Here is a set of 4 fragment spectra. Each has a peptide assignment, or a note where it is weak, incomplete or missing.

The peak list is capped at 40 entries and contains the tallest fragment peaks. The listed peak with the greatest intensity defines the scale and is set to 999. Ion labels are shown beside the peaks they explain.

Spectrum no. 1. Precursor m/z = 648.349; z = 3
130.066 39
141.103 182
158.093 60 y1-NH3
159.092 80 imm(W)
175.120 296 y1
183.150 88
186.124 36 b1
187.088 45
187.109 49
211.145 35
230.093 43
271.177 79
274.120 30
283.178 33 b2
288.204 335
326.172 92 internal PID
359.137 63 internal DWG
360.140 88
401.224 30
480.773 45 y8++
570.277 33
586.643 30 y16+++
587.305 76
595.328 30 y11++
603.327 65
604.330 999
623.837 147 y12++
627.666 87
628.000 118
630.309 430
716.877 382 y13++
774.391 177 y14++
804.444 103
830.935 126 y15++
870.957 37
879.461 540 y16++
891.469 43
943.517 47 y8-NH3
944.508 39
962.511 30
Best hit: [Carbamidomethyl]-KPIDWGAASPAVQSFRR
Estimated confidence: weak, 55%
Other contenders: K[Carbamidomethyl]PIDWGAASPAVQSFRR (very weak, 30%)
Same sequence; the site is what is uncertain.
Source protein: Gamma-crystallin S (CRYGS, P22914)

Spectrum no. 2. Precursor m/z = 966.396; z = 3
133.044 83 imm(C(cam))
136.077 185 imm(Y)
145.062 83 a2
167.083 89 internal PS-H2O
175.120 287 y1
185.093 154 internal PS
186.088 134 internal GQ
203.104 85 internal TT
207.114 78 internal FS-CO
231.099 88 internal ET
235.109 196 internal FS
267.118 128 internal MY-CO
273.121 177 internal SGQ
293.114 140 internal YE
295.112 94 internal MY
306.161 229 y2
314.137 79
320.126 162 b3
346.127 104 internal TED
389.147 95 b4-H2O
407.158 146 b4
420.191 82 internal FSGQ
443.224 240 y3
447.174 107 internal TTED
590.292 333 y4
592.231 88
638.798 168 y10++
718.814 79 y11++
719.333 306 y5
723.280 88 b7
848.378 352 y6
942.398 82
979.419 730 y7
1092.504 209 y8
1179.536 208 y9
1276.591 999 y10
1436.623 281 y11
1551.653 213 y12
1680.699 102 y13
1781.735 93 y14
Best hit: GDFSGQMYETTEDC[Carbamidomethyl]PSIMEQ[Deamidated]FHMR
Estimated confidence: very strong, 99%
Matched intensity: 97% | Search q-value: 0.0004 | Source protein: Gamma-crystallin S (CRYGS, P22914)

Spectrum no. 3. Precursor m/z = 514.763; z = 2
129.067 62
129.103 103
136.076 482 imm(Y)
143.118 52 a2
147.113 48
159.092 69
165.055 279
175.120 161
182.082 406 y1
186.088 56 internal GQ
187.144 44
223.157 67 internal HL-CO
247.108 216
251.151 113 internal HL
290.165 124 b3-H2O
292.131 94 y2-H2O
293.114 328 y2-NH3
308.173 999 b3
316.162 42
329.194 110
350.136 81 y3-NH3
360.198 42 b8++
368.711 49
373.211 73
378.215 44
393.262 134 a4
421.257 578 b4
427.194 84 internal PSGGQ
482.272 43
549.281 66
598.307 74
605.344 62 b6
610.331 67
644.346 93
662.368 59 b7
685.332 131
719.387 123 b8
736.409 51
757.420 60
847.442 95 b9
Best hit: AVHLPSGGQY
Estimated confidence: very strong, 99%
Matched intensity: 68% | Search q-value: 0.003 | Source protein: Gamma-crystallin S (CRYGS, P22914)

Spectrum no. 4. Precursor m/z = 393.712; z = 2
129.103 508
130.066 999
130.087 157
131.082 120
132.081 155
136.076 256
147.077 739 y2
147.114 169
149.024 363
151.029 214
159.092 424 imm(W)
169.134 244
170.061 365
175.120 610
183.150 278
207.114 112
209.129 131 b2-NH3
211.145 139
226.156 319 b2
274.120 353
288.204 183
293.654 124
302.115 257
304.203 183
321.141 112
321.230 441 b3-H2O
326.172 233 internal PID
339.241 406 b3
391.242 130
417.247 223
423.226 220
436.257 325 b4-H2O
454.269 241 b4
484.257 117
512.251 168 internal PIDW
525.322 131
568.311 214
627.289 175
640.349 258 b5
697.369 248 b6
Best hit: KPIDWGA
Estimated confidence: strong, 95%
Matched intensity: 36% | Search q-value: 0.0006 | Source protein: Gamma-crystallin S (CRYGS, P22914)

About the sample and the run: Derived from Homo sapiens. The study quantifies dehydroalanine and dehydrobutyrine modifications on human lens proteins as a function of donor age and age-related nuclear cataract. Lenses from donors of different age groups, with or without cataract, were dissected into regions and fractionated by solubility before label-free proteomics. The proteins were cleaved with trypsin. Instrument: Q Exactive; fragmentation: HCD.